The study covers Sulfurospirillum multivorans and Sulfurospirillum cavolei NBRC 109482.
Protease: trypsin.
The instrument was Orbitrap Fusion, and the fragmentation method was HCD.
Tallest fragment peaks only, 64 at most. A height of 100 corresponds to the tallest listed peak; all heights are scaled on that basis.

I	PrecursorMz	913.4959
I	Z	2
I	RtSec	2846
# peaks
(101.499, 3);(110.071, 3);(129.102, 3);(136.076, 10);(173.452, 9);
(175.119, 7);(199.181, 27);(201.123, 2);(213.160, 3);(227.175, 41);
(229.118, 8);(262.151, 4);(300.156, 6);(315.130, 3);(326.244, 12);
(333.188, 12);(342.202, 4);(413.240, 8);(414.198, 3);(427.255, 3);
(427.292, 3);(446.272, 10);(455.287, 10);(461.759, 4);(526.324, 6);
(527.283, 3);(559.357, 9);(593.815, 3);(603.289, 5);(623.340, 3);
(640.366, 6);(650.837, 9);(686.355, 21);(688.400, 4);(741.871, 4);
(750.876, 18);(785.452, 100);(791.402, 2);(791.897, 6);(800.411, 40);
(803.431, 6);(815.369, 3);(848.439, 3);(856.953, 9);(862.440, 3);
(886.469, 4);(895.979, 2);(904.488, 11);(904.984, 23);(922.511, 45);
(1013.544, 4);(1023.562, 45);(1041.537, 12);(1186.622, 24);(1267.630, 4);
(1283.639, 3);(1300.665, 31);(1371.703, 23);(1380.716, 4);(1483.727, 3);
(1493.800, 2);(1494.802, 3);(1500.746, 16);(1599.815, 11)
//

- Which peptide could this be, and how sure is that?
  IIVEANYTHPEIIASR
Confidence in the match: 0.99
Lower-ranked matches: none found

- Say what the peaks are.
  [(175.119, "y1"), (262.151, "y2"), (333.188, "y3"), (446.272, "y4"), (559.357, "y5"), (688.400, "y6"), (785.452, "y7"), (922.511, "y8"), (461.759, "y8++"), (1023.562, "y9"), (1186.622, "y10"), (593.815, "y10++"), (1300.665, "y11"), (650.837, "y11++"), (1371.703, "y12"), (686.355, "y12++"), (1500.746, "y13"), (750.876, "y13++"), (1599.815, "y14"), (800.411, "y14++"), (856.953, "y15++"), (227.175, "b2"), (326.244, "b3"), (455.287, "b4"), (526.324, "b5"), (640.366, "b6"), (803.431, "b7"), (1041.537, "b9"), (1267.630, "b11"), (1380.716, "b12"), (1493.800, "b13"), (1283.639, "y11-NH3"), (1483.727, "y13-NH3"), (741.871, "y13-H2O++"), (791.402, "y14-H2O++"), (791.897, "y14-NH3++"), (848.439, "y15-NH3++"), (623.340, "b6-NH3"), (886.469, "b8-H2O"), (199.181, "a2"), (427.292, "a4"), (1013.544, "a9"), (904.984, "parent-NH3++"), (201.123, "VE-CO internal"), (213.160, "IV internal"), (229.118, "VE internal"), (300.156, "VEA internal"), (315.130, "EAN internal"), (342.202, "IVE internal"), (413.240, "IVEA internal"), (414.198, "VEAN internal"), (427.255, "EIIA internal"), (110.071, "imm(H)"), (136.076, "imm(Y)"), (1494.802, "b13 isotope")]

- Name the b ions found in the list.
  b2, b3, b4, b5, b6, b7, b9, b11, b12 and b13.

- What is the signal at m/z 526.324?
  m/z 526.324, ion b5, the first 5 residues (IIVEA), charge 1+.